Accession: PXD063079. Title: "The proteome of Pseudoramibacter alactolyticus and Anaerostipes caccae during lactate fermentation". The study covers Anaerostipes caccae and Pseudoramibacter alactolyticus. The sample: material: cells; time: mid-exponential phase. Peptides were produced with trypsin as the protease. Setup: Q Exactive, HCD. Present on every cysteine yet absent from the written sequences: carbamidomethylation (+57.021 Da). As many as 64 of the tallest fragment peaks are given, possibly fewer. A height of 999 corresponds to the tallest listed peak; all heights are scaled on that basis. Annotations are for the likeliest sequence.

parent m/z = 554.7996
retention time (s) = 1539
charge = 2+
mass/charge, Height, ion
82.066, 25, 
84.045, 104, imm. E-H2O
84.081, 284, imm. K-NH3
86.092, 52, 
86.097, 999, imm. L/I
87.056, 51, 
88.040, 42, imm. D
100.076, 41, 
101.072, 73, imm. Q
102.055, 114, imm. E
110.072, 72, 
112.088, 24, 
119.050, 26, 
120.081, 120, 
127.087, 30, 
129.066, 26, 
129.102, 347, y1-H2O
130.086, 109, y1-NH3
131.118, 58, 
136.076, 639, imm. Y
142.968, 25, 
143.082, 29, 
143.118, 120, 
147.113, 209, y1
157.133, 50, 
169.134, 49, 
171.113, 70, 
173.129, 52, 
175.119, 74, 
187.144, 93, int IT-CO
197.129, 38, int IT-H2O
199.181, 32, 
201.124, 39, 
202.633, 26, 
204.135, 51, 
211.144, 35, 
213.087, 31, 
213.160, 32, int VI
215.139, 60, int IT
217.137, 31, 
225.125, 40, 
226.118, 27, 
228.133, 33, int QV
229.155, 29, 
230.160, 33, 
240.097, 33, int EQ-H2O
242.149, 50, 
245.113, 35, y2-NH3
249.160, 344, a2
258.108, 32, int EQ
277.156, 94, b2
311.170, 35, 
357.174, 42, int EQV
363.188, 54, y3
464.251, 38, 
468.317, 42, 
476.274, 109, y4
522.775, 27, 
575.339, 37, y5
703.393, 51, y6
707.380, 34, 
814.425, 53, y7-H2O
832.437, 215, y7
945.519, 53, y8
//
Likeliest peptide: YLEQVITDK
Confidence: 99%
Theoretical neutral mass: 1107.5812 Da; Order not fixed by the main ion series: T7-D8